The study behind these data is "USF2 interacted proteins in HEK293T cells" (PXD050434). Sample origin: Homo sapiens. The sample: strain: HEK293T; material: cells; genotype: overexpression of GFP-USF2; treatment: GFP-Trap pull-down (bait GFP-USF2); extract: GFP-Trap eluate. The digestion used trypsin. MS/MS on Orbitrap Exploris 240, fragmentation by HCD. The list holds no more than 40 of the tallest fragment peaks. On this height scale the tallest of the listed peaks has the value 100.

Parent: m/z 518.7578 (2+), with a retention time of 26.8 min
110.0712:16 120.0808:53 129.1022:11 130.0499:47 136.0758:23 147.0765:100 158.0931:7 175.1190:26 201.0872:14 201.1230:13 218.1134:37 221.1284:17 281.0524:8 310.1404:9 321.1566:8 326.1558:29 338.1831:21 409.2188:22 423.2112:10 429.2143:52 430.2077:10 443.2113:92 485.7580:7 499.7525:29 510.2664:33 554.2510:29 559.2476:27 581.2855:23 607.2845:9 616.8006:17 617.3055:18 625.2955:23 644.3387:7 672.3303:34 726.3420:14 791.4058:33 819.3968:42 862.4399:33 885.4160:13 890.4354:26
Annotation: 147.0765 = y1; 120.0808 = immonium F; 130.0499 = y1-NH3; 819.3968 = b7; 218.1134 = y2; 672.3303 = b6; 862.4399 = a8; 791.4058 = a7; 559.2476 = b5; 890.4354 = b8; 201.0872 = y2-NH3; 430.2077 = b4; 644.3387 = a6
Interpretation: ASRDEIFAQ
Chance of being right: 99%
Mods: none
Theoretical neutral mass: 1035.4985 Da
Precursor mass error: +2.4 ppm
Cleavages seen: 5 of 8
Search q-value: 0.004
Source protein: Myosin-10 (MYH10, P35580)
Residues: 1666-1674
Species: Homo sapiens
Measured neutral mass: 1035.501 Da
Residues whose order the peaks leave open: A1-D4